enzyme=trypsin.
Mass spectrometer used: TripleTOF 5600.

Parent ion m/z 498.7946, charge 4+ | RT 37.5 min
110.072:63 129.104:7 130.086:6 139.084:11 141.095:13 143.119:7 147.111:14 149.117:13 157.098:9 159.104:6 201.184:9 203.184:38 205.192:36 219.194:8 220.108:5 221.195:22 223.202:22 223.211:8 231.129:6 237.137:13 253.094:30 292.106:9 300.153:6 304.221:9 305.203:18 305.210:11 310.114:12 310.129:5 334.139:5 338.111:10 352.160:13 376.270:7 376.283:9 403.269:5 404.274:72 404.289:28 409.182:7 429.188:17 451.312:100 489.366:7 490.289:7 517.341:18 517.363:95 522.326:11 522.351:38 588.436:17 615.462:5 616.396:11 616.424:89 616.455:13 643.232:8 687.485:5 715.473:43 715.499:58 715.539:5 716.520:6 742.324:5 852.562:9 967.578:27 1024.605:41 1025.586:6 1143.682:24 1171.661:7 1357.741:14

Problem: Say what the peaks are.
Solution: 451.312 y(1), 522.351 y(2), 1025.586 y(7), 404.274 b(1), 517.363 b(2), 616.424 b(3), 715.499 b(4), 852.562 b(5), 967.578 b(6), 1024.605 b(7), 1171.661 b(8), 1357.741 b(10), 376.283 a(1), 489.366 a(2), 588.436 a(3), 1143.682 a(8), 253.094 int(HD), 300.153 int(EGL), 310.114 int(HDG), 334.139 int(GFE), 352.160 int(VHD), 409.182 int(VHDG), 110.072 imm H, 305.210 whole tag

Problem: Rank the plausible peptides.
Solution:
* [iTRAQ8plex]-VLVVHDGFEGLAK[iTRAQ8plex]	99%